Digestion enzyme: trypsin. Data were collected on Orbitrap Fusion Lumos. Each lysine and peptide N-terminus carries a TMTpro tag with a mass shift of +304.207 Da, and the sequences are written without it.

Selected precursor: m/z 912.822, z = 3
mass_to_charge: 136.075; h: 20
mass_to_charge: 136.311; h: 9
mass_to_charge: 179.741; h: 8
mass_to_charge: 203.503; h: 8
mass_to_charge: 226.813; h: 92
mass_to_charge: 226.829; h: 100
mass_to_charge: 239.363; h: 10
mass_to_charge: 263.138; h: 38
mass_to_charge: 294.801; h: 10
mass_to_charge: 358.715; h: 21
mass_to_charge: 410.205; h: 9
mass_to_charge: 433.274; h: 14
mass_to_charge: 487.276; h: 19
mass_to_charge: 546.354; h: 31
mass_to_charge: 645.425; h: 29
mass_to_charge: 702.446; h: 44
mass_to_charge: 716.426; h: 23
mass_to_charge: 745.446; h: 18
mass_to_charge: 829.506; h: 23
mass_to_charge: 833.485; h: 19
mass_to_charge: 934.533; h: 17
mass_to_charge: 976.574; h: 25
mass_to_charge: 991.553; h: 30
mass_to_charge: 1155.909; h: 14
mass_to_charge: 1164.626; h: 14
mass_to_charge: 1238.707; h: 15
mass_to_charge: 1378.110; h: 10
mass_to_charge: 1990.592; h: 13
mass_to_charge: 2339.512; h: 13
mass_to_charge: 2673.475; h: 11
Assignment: GAIVGMTGYGESAPADKLFPF (99%)
Chemical formula: C114[13C]14H196N24[15N]4O35S; Backbone bonds with an ion: 10 of 20; Observed mass: 2735.444 Da; Order not shown by the fragments: G1-A2, Y9-A13, P14-L18, P20-F21
Peak identities: 263.14 = y(2); 410.21 = y(3); 1238.71 = y(8); 433.27 = b(2); 546.35 = b(3); 645.43 = b(4); 702.45 = b(5); 833.49 = b(6); 934.53 = b(7); 991.55 = b(8); 716.43 = internal PADK; 829.51 = internal PADKL; 976.57 = internal PADKLF; 136.08 = Imm-Y